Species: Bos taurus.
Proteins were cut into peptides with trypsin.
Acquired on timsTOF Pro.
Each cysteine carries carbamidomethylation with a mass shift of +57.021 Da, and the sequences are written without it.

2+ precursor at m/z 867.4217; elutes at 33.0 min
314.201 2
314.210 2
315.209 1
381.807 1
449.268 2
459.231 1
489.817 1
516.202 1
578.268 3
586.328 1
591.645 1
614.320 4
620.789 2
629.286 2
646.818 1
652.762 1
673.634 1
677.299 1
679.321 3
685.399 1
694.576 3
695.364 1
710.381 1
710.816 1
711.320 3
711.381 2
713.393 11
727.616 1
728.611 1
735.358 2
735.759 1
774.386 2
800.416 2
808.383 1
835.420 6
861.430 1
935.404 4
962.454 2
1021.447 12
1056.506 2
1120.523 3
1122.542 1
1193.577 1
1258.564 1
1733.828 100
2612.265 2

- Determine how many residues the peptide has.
  The peptide has 15 residues.

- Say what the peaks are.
  314.210  b3
578.268  y5
586.328  a5
614.320  b5
620.789  y11-NH3(2+)
629.286  y11(2+)
685.399  a6
710.816  y12(2+)
713.393  b6
774.386  y7
800.416  b7
808.383  y14-NH3(2+)
835.420  prec-CH4SO(2+)
1021.447  y9
1120.523  y10
1193.577  y11-CH4SO
1733.828  prec

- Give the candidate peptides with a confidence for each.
  TVLYHVSCPVM[+15.9949]QAGR, 0.99

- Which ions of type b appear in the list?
  b3, b5, b6 and b7.